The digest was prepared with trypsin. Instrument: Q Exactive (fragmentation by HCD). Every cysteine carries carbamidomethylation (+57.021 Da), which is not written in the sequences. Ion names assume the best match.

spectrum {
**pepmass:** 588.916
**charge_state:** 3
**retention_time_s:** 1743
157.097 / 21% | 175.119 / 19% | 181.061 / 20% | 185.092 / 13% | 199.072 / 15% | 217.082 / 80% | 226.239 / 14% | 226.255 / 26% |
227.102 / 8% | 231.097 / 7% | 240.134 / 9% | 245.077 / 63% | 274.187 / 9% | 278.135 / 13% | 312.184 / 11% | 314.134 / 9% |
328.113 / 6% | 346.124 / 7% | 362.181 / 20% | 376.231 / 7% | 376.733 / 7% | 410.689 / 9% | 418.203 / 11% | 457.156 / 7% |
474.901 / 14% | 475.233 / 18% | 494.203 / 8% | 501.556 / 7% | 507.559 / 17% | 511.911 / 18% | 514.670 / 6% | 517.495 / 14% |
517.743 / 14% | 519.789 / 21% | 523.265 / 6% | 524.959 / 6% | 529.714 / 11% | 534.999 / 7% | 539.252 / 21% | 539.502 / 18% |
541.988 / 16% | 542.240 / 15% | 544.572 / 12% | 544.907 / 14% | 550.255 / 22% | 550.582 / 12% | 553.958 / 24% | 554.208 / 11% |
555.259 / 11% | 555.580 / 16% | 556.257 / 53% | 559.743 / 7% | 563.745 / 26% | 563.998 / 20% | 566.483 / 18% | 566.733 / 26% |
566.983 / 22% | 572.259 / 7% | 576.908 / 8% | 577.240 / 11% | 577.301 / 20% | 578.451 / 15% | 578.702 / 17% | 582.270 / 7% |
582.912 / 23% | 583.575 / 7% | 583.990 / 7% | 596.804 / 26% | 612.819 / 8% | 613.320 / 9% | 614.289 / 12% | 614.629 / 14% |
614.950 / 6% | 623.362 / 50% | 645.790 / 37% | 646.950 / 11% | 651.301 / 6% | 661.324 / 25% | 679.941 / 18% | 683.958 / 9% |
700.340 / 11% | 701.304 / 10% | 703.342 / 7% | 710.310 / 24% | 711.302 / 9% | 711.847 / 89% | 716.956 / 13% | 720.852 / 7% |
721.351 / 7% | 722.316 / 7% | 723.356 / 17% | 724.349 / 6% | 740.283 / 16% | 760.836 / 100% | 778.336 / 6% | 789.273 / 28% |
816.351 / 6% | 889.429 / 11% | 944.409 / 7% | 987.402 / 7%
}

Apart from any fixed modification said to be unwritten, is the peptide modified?
Modified: yes (phosphorylation on S8).

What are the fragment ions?
m/z 175.119: y1
m/z 217.082: a2
m/z 231.097: int ET
m/z 245.077: b2
m/z 278.135: y4++
m/z 328.113: b3-H2O
m/z 346.124: b3
m/z 362.181: y6++
m/z 418.203: y3
m/z 457.156: b4-H2O
m/z 494.203: y8++
m/z 507.559: y12+++
m/z 523.265: y9-H3PO4++
m/z 555.259: y4
m/z 556.257: p-H3PO4+++
m/z 563.745: y9-NH3++
m/z 572.259: y9++
m/z 582.912: p-H2O+++
m/z 596.804: y10-H3PO4++
m/z 645.790: y10++
m/z 661.324: y11-H3PO4++
m/z 701.304: y11-H2O++
m/z 710.310: y11++
m/z 711.847: y12-H3PO4++
m/z 723.356: y6
m/z 760.836: y12++
m/z 778.336: b6
m/z 816.351: y13-H2O++
m/z 889.429: y8-H3PO4
m/z 944.409: b8-H3PO4
m/z 987.402: y8

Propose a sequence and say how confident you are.
DETEFRPS(+79.97)PAHNER
ID confidence: confident